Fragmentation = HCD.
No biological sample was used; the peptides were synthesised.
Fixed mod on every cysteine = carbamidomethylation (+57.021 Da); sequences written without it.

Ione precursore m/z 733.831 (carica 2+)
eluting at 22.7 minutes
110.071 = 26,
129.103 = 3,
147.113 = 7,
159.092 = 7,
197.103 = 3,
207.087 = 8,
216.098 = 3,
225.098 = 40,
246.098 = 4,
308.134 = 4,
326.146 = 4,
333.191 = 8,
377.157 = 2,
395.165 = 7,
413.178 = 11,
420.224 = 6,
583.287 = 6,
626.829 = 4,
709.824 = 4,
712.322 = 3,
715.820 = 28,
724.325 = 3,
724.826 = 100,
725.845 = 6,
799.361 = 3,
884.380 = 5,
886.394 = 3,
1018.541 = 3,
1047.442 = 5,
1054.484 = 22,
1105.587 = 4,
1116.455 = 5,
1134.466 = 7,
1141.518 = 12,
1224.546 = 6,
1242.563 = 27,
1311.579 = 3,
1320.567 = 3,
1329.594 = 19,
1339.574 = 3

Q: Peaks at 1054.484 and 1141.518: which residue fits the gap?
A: Measured gap 87.034 versus residue mass 87.032: a match to serine (S).

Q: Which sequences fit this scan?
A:
- HSTSPASSEYSWK, 99%

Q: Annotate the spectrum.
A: y1 at 147.11 | y2 at 333.19 | y3 at 420.22 | y4 at 583.29 | y6 at 799.36 | y7 at 886.39 | y9 at 1054.48 | y10 at 1141.52 | y11 at 1242.56 | y12 at 1329.59 | b2 at 225.10 | b3 at 326.15 | b4 at 413.18 | b9 at 884.38 | b10 at 1047.44 | b11 at 1134.47 | y1-H2O at 129.10 | y11-H2O at 1224.55 | y12-H2O at 1311.58 | b2-H2O at 207.09 | b3-H2O at 308.13 | b4-H2O at 395.17 | b11-H2O at 1116.46 | a2 at 197.10 | parent-H2O++ at 724.83 | imm(H) at 110.07 | imm(W) at 159.09

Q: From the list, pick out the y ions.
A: y1, y2, y3, y4, y6, y7, y9, y10, y11 and y12.

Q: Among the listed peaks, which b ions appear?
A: b2, b3, b4, b9, b10 and b11.

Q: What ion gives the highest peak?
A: mz=724.826; ion=parent-H2O++; description=the whole peptide after loss of water

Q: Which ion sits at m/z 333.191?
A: m/z 333.191, ion y2, the last 2 residues (WK), charge 1+.